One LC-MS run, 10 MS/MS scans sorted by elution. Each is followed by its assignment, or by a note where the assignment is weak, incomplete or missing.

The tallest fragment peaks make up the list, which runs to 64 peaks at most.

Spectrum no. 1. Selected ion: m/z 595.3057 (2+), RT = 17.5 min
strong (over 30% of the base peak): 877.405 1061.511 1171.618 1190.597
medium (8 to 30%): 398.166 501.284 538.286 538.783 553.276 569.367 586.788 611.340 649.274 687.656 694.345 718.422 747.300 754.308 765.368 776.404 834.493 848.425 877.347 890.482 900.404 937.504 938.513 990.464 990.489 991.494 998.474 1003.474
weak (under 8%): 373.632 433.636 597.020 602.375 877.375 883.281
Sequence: KAIDLSEEER
ID confidence: 90%
Modified residues: none | Formula: C49H84N14O20 | From protein: succinate dehydrogenase (SAMN05444388_109143, A0A1M5S6G5)
Fragment annotation: 586.788 [parent-NH3++], 611.340 [b6-NH3+], 649.274 [y5+], 877.375 [y7+], 990.464 [y8+], 998.474 [b9-NH3+], 1061.511 [y9+]

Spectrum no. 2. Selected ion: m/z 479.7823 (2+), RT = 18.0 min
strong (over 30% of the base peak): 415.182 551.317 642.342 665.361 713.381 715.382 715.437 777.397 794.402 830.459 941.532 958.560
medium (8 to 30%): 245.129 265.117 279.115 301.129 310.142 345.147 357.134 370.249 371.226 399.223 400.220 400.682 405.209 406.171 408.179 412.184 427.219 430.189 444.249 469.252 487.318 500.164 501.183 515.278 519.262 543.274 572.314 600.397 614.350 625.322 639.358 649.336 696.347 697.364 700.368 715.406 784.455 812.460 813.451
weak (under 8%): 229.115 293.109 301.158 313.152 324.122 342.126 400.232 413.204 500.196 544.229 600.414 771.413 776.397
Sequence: KDDIAVAVK
ID confidence: 99%
Modified residues: none | Formula: C42H75N11O14 | From protein: Regulator of protease activity HflC, stomatin/prohibitin superfamily (SAMN05444388_108186, A0A1M5RKL2)
Fragment annotation: 342.126 [b3-NH3+], 399.223 [internal-DIAV], 415.182 [internal-DDIA], 487.318 [y5+], 515.278 [a5+], 543.274 [b5+], 600.414 [y6+], 614.350 [a6+], 625.322 [b6-NH3+], 642.342 [b6+], 696.347 [b7-NH3+], 713.381 [b7+], 715.437 [y7+], 784.455 [a8+], 812.460 [b8+], 813.451 [y8-NH3+], 830.459 [y8+], 958.560 [parent+]

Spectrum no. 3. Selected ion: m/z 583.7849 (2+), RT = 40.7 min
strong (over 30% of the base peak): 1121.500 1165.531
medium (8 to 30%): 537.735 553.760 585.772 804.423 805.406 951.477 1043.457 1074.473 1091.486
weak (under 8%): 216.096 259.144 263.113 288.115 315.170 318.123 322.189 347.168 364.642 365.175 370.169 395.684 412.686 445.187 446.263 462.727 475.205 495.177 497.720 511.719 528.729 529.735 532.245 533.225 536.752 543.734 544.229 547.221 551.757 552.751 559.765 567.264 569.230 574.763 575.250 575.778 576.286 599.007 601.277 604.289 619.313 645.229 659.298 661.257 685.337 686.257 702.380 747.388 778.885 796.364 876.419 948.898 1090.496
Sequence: SQFGSDVLEGK
ID confidence: 90%
Modified residues: none | Formula: C50H79N13O19 | From protein: Leucine dehydrogenase (SAMN05444388_10660, A0A1M5PV76)
Fragment annotation: 216.096 [b2+], 315.170 [y3-H2O+], 446.263 [y4+], 747.388 [y7+], 804.423 [y8+], 951.477 [y9+]

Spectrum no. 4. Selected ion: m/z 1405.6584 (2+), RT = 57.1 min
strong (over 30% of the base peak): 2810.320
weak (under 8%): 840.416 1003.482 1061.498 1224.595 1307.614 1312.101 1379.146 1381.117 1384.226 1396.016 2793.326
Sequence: QAFSTTNETNSQGQTIVYDNSLTYK
ID confidence: 60%
Also possible: other 40%
Fragment annotation: 840.416 [y7+], 1003.482 [y8+], 2810.320 [parent+]

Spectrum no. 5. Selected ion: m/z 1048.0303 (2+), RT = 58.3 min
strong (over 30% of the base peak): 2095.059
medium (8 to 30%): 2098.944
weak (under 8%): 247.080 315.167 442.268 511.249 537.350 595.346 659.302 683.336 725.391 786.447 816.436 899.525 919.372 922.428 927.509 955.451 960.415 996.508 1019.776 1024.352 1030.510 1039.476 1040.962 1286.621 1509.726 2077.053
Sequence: EAKELEIIQDSNTLNSYK
ID confidence: 60%
Also possible: other 40%
Fragment annotation: 511.249 [y4+], 683.336 [b6-NH3+], 725.391 [y6+], 2095.059 [parent+]

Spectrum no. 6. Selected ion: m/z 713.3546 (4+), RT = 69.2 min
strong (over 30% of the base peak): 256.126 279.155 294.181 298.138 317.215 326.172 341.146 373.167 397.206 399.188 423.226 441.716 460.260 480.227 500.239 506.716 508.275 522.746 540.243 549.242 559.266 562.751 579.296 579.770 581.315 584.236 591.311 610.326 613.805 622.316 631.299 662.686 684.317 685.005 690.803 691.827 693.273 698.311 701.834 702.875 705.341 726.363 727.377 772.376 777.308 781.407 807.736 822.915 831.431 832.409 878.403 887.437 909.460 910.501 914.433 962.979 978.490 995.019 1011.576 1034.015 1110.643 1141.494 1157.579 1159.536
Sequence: GQNISHFPYNIEPENVTPVYKEFK
ID confidence: 90%
Modified residues: none | Formula: C132H192N32O39 | From protein: Adenylosuccinate synthetase (purA, A5FHR3)
Fragment annotation: 294.181 [y2+], 423.226 [y3+], 500.239 [b5+], 522.746 [b9++], 579.770 [b10++], 691.827 [b12-H2O++], 781.407 [y13-H2O++], 910.501 [y7+], 1034.015 [y17++], 1141.494 [b10-NH3+]

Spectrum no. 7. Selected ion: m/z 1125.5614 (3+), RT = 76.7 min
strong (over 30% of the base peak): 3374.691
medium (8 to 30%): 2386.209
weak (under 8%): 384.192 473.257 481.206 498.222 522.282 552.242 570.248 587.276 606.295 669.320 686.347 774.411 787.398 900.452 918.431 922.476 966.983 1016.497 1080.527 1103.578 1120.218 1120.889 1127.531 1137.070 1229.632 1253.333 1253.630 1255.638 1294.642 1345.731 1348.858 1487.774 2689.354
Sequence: SNSLNAVTMAILQTSGSNANDIEIGVNKEVER
ID confidence: 90%
Modified residues: none | Formula: C139H236N42O53S
Fragment annotation: 384.192 [b4-H2O+], 498.222 [b5-H2O+], 570.248 [b6-NH3+], 587.276 [b6+], 669.320 [b7-NH3+], 686.347 [b7+], 774.411 [y6+], 787.398 [b8+], 918.431 [b9+], 1016.497 [y19++], 1080.527 [y20++], 1137.070 [y21++], 1294.642 [y24++], 2386.209 [y22+], 2689.354 [y25+], 3374.691 [parent+]

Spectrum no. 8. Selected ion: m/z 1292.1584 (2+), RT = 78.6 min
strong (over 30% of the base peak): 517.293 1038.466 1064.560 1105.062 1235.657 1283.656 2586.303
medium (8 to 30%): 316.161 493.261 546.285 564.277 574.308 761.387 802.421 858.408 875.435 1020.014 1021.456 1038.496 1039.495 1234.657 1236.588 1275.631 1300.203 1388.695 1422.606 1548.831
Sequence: NLFAVSENYPTLASNANFLELQK
ID confidence: 90%
Modified residues: none | Formula: C117H179N29O37 | From protein: LemA protein (SAMN05444388_101721, A0A1M5H6I2)
Fragment annotation: 517.293 [y4+], 761.387 [b7+], 858.408 [b8-NH3+], 875.435 [b8+], 1020.014 [y18++], 1021.456 [b9-NH3+], 1038.496 [b9+], 1039.495 [b9+ M+1], 1105.062 [y20++], 1234.657 [y11+], 1235.657 [y11+ M+1], 1236.588 [b11+], 1283.656 [parent-NH3++]

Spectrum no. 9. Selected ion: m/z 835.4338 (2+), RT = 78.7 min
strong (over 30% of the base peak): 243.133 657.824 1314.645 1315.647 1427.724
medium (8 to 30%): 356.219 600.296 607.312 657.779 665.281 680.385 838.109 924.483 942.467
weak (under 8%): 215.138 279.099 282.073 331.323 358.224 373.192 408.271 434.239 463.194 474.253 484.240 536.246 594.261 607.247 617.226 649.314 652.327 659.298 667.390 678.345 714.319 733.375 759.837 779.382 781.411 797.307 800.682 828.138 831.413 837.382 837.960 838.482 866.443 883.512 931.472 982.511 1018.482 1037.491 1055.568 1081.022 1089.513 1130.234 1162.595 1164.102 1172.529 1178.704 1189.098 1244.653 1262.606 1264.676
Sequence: IELPQFYTALSEMK
ID confidence: 99%
Modified residues: none | Formula: C77H120N16O23S | From protein: DUF6298 domain-containing protein (Fjoh_4090, A5FCG5)
Fragment annotation: 215.138 [a2+], 243.133 [b2+], 356.219 [b3+], 600.296 [y10-H2O++], 607.312 [y5+], 649.314 [y11-NH3++], 657.824 [y11++], 678.345 [y6+], 779.382 [y7+], 942.467 [y8+], 1089.513 [y9+], 1314.645 [y11+], 1427.724 [y12+]

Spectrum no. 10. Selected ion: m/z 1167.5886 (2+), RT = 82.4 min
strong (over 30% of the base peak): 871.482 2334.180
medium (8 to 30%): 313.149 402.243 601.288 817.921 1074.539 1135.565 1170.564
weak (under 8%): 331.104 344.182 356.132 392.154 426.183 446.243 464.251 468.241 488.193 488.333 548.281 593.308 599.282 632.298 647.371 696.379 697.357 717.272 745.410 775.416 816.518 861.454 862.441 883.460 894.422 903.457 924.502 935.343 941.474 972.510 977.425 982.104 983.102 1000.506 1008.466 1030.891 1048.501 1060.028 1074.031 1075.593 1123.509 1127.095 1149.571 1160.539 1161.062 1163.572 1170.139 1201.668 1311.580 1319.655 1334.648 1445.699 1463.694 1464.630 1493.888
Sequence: GLNIMQTLNYWEPQPFLGGR
ID confidence: 90%
Modified residues: none | Formula: C107H160N28O29S | From protein: L-ascorbate metabolism protein UlaG, beta-lactamase superfamily (SAMN05444388_102549, A0A1M5JJX9)
Fragment annotation: 402.243 [y4+], 871.482 [b8+], 903.457 [y15++], 1000.506 [y9+], 1074.031 [y18-NH3++], 1074.539 [y18-NH3++ M+1], 1334.648 [b11+], 1445.699 [b12-H2O+], 1463.694 [b12+]

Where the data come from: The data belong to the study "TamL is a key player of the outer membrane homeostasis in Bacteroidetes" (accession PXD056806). The analysed material came from Flavobacterium johnsoniae. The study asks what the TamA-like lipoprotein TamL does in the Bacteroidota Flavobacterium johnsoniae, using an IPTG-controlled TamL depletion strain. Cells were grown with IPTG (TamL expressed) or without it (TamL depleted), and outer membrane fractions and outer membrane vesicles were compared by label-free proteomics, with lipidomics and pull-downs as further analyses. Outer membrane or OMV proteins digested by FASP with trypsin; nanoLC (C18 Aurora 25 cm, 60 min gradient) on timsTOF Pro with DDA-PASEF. Sample details: medium: CYE medium. Peptides were generated by digestion with trypsin. Spectra were acquired on timsTOF Pro.